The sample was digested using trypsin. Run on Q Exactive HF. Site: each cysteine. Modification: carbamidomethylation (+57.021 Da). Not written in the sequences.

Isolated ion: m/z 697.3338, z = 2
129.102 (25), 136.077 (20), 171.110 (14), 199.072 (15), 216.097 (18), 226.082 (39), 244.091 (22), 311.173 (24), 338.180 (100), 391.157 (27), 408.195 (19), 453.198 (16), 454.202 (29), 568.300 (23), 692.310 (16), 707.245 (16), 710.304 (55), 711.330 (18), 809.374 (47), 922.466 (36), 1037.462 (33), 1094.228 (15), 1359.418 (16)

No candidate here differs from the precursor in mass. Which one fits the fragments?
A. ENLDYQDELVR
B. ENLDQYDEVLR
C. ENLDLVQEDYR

Select C (ENLDLVQEDYR).

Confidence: 99%
Ions assigned: 338.18 -> y2, 710.30 -> y5, 809.37 -> y6, 226.08 -> b2-H2O, 922.47 -> y7, 244.09 -> b2, 136.08 -> imm(Y), 216.10 -> a2